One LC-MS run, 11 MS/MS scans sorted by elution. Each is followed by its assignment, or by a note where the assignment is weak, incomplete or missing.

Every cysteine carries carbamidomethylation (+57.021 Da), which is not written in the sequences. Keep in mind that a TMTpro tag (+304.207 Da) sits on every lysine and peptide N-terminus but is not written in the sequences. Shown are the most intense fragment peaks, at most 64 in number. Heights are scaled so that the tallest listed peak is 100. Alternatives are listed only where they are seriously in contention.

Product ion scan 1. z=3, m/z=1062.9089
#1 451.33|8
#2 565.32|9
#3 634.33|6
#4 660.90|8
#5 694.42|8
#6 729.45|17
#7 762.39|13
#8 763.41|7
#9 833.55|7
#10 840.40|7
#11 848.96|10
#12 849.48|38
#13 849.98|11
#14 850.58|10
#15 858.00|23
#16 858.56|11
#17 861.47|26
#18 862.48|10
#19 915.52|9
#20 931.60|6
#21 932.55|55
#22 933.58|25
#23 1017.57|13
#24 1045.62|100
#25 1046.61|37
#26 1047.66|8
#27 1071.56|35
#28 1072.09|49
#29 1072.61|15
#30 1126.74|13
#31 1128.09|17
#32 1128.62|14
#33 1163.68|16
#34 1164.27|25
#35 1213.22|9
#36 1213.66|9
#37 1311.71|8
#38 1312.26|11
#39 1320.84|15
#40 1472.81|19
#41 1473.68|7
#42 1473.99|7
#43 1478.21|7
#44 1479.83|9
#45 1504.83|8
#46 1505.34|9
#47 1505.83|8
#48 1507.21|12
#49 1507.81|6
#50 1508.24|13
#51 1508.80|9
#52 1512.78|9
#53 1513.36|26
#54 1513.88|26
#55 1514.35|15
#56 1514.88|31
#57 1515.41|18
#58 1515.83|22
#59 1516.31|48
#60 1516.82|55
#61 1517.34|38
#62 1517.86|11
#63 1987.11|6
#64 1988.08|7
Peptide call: SQNQVAIPSQDQEHGHKENK
Est. probability: 99%
Identified fragments:
451.33 y1
565.32 y2
634.33 b3
660.90 y6(2+)
694.42 y3
729.45 y7(2+)
762.39 b4
763.41 b4+i
833.55 a5
858.00 y9(2+)
861.47 b5
862.48 b5+i
915.52 y10(2+) or b6-NH3
932.55 b6
933.58 b6+i
1045.62 b7
1046.61 b7+i
1071.56 y13(2+)
1126.74 y4
1128.09 y14(2+)
1163.68 y15(2+)
1213.22 y16(2+)
1311.71 b18(2+)
1320.84 y6
1472.81 b11
1473.68 b11+i

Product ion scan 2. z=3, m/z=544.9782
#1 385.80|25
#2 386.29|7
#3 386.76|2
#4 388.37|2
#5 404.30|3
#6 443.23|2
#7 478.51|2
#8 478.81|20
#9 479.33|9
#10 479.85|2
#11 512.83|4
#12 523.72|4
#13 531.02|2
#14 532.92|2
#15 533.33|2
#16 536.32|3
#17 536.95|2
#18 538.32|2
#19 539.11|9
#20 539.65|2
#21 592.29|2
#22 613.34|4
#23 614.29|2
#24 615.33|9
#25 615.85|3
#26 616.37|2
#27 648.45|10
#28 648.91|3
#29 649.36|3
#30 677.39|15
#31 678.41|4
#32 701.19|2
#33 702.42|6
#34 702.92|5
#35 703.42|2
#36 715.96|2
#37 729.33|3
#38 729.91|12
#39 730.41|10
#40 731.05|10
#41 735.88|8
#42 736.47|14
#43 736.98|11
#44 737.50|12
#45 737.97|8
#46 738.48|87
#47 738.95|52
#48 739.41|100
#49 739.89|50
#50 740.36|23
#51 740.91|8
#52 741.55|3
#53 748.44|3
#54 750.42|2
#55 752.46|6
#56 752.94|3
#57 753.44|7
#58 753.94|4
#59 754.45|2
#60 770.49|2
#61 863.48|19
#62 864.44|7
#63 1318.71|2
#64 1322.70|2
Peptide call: VGSEADKYR
Est. probability: 75%
Other contenders: none of these (prob. 25%)
Identified fragments:
385.80 y3(2+) or y7-H2O(3+)
404.30 b1
478.81 y5(2+)
539.11 prec-H2O(3+)
615.33 y8(2+)
648.45 b7(2+)
677.39 b4
678.41 b4+i
729.91 b8(2+)
748.44 b5
752.46 y3-H2O
753.44 y3-NH3
770.49 y3
863.48 b6
864.44 b6+i

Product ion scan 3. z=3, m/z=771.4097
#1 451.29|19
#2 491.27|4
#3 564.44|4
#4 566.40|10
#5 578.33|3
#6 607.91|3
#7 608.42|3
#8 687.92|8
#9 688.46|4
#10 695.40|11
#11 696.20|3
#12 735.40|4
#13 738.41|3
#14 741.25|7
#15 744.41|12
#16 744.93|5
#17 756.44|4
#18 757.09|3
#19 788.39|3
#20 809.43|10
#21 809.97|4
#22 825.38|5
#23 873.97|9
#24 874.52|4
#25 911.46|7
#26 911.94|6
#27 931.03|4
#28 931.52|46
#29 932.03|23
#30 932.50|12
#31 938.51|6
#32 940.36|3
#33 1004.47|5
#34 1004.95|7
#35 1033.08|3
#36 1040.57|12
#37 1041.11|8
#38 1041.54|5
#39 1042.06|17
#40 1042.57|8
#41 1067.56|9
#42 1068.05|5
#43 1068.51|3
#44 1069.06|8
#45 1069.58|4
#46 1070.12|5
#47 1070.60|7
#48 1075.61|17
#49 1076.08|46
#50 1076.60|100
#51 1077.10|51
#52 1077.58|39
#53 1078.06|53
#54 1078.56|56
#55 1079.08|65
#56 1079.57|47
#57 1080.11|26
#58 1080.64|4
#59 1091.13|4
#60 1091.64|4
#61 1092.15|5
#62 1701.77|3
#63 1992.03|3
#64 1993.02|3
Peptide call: GESCSLCSKEDK
Est. probability: 90%
Identified fragments:
451.29 y1
491.27 b2
564.44 y4(2+)
566.40 y2
578.33 b3
687.92 y6(2+)
695.40 y3
696.20 y3+i
735.40 y7-H2O(2+)
738.41 b4
744.41 y7(2+)
809.43 b9(2+)
825.38 b5
873.97 b10(2+)
911.46 y10(2+)
931.52 b11(2+)
938.51 b6

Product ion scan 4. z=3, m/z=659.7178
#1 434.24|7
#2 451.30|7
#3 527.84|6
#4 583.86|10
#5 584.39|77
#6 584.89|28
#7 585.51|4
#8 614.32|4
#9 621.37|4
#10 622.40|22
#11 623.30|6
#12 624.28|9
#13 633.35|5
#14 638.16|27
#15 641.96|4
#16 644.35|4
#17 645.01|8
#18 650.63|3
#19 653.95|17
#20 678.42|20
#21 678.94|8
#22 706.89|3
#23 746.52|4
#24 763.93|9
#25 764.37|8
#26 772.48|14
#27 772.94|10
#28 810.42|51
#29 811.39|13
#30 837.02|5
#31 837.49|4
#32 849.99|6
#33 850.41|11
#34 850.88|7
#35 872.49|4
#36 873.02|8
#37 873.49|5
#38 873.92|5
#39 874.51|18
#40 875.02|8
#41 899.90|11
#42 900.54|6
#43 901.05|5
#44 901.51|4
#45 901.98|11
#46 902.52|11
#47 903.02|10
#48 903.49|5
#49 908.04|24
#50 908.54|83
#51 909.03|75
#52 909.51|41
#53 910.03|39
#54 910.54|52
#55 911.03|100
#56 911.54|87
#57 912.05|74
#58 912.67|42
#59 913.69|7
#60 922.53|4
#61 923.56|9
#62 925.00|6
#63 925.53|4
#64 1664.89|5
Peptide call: ECTDLKGNK
Est. probability: 99%
Identified fragments:
434.24 b1
451.30 y1
527.84 y4(2+)
584.39 y5(2+)
622.40 y3
623.30 y3+i
641.96 y6(2+)
653.95 prec-H2O(3+)
678.42 b6(2+)
706.89 b7(2+)
764.37 b8(2+)
772.48 y8(2+)
810.42 b4
811.39 b4+i
923.56 b5

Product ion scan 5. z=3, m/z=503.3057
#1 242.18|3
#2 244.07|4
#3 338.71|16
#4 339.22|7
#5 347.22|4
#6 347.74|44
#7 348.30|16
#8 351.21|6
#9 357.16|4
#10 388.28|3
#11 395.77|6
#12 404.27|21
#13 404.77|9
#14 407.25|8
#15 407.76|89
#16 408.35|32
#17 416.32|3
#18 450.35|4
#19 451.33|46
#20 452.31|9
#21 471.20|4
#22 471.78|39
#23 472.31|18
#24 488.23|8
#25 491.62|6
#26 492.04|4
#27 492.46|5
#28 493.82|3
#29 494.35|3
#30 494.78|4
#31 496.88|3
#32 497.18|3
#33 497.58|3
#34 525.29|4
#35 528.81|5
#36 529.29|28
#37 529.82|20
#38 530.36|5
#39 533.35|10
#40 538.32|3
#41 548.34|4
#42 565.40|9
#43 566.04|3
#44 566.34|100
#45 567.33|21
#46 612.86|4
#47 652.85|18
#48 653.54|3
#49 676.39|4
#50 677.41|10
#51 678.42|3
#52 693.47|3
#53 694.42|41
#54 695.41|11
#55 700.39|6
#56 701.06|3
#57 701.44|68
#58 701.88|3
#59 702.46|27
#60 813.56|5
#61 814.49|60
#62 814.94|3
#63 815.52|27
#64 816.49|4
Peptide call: LDPALQDK
Est. probability: 99%
Identified fragments:
347.74 y3(2+)
351.21 b4(2+)
404.27 y4(2+)
407.76 b5(2+)
451.33 y1
452.31 y1+i
471.78 b6(2+)
488.23 y6(2+)
529.29 b7(2+)
533.35 b2
548.34 y2-H2O
566.34 y2
567.33 y2+i
676.39 y3-H2O
677.41 y3-NH3
678.42 y3-NH3+i
694.42 y3
695.41 y3+i
701.44 b4
814.49 b5

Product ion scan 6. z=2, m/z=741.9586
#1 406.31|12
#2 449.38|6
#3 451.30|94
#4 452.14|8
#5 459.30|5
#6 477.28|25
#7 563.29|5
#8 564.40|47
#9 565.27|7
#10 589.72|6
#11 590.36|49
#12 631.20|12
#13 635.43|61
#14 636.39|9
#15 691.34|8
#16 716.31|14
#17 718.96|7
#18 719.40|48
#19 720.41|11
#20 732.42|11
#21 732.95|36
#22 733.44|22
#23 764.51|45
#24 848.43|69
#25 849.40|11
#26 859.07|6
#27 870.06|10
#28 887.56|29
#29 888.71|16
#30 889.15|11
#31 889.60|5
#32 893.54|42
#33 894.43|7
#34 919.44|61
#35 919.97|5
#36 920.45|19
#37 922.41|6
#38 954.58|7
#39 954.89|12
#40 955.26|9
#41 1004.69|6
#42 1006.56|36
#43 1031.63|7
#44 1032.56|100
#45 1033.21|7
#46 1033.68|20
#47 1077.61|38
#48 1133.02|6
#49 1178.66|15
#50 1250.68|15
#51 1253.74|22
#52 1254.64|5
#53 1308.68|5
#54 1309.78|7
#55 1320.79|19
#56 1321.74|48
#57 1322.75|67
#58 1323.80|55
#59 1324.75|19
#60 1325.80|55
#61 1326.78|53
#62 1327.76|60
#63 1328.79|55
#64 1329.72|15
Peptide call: TALEEAIK
Est. probability: 99%
Identified fragments:
406.31 b1
449.38 a2
451.30 y1
452.14 y1+i
459.30 b2-H2O
477.28 b2
564.40 y2
565.27 y2+i
590.36 b3
635.43 y3
636.39 y3+i
691.34 a4
719.40 b4
720.41 b4+i
732.95 prec-H2O(2+)
764.51 y4
848.43 b5
849.40 b5+i
893.54 y5
894.43 y5+i
919.44 b6
1006.56 y6
1032.56 b7
1077.61 y7

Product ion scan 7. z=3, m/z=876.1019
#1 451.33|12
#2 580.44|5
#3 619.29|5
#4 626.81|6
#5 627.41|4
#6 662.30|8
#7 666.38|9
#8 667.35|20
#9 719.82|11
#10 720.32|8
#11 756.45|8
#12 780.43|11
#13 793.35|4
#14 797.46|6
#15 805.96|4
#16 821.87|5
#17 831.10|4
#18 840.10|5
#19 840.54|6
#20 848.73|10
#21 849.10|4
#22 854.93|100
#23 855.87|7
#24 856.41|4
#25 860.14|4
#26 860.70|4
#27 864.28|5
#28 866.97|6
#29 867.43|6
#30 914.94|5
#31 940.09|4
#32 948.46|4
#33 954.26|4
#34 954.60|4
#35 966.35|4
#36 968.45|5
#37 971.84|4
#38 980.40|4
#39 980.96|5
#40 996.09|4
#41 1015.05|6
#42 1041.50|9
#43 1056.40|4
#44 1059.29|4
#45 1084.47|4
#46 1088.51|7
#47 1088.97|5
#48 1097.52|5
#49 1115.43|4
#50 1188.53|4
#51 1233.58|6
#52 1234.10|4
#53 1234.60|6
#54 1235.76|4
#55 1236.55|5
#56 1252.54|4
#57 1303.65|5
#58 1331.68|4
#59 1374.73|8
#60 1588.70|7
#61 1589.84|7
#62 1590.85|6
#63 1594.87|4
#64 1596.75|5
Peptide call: no peptide assigned

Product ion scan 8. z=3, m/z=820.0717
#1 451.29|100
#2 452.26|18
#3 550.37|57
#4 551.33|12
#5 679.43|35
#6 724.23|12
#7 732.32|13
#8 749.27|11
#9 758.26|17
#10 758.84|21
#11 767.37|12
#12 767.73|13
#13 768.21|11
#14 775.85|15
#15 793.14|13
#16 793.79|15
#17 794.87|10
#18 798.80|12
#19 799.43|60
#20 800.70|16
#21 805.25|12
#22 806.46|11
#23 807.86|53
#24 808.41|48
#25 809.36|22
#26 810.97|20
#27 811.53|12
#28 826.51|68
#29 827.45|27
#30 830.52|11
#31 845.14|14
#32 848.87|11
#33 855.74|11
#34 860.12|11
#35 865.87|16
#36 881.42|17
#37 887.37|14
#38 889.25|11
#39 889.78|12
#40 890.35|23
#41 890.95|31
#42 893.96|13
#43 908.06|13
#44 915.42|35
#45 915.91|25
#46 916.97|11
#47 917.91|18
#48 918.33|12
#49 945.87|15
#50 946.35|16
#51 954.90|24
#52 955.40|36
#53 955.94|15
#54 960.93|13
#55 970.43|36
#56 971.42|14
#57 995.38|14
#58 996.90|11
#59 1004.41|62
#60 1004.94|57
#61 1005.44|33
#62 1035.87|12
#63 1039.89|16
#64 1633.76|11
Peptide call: GPCSTYGCGSDSVFEVK
Est. probability: 90%
Identified fragments:
451.29 y1
452.26 y1+i
550.37 y2
551.33 y2+i
679.43 y3
758.26 b12-H2O(2+)
767.37 b12(2+)
807.86 b13-H2O(2+)
826.51 y4
827.45 y4+i
881.42 b14-H2O(2+)
890.35 b14(2+)
945.87 b15-H2O(2+)
955.40 b15(2+)
970.43 b6
971.42 b6+i
995.38 b16-H2O(2+)
1004.41 b16(2+)
1633.76 y12-H2O

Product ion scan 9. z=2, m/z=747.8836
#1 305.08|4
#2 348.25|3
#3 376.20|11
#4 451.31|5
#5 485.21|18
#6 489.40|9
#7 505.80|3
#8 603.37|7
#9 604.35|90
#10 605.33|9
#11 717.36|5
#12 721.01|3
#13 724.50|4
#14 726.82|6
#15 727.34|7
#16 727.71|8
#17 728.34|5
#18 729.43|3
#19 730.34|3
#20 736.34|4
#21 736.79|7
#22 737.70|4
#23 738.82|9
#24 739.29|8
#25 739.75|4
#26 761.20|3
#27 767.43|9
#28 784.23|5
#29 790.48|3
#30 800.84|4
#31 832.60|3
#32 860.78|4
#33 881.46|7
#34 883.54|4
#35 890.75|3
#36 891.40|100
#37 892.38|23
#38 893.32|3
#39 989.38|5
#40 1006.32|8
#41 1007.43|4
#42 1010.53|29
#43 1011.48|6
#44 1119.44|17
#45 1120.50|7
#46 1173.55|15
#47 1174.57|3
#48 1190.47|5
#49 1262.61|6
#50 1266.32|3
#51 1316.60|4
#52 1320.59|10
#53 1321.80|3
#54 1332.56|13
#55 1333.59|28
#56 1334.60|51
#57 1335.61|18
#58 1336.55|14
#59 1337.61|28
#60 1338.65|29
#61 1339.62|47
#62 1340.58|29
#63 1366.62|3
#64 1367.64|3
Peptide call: not identified

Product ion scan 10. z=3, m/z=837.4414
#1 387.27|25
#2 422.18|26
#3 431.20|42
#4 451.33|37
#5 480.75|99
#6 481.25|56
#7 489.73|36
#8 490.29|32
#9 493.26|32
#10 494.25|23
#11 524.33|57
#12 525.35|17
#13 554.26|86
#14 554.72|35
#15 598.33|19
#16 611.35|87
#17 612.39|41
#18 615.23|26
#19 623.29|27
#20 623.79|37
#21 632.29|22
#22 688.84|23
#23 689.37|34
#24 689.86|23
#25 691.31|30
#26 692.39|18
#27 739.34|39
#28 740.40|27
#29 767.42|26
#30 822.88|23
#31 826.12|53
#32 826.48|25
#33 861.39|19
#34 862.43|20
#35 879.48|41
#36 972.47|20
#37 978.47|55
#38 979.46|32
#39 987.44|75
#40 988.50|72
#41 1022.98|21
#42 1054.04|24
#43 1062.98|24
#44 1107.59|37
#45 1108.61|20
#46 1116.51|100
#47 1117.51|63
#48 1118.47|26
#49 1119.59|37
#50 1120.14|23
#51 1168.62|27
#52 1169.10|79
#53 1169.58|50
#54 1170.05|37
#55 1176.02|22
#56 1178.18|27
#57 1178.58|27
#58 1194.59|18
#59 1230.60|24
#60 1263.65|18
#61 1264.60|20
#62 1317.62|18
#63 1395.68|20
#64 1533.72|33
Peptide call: STPTSTVESSLEFTQSHLVR
Est. probability: 99%
Identified fragments:
387.27 y3
493.26 b2
524.33 y4
525.35 y4+i
611.35 y5
612.39 y5+i
615.23 y10(2+)
632.29 b10-H2O(2+)
688.84 b11-H2O(2+)
691.31 b4
739.34 y6
861.39 b6-H2O
879.48 b6
978.47 b7
979.46 b7+i
987.44 y8
1062.98 b17(2+)
1107.59 b8
1108.61 b8+i
1116.51 y9
1117.51 y9+i
1169.10 b19(2+)
1194.59 b9
1263.65 b10-H2O

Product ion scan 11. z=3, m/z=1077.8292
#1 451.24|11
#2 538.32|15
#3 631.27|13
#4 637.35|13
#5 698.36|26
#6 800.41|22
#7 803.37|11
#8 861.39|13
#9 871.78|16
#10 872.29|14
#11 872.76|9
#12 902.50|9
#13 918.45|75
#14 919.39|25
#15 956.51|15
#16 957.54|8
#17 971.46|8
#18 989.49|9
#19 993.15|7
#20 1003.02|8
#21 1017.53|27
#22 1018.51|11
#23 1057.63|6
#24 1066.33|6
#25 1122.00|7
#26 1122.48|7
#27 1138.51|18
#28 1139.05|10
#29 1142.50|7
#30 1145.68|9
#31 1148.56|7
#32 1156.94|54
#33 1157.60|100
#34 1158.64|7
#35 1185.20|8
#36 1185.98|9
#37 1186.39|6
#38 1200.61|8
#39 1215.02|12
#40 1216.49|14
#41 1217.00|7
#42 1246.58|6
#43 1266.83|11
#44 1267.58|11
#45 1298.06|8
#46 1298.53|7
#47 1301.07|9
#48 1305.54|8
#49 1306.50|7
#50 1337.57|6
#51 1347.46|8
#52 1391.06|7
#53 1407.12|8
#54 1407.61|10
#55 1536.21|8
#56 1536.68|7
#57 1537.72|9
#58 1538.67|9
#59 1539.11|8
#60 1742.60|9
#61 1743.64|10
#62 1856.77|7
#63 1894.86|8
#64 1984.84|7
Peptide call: no peptide assigned

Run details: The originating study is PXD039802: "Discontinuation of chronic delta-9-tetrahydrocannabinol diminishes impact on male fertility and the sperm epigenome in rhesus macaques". The sample material stems from Macaca mulatta. Sample conditions: run type: fraction series; material: seminal fluid; mixed conditions: pre-THC, moderate THC, heavy THC and post-discontinuation samples plus pooled reference. The proteins were cleaved with trypsin. Source instrument: Orbitrap Fusion. Fragments were measured at unit resolution, so match them within 0.5 m/z.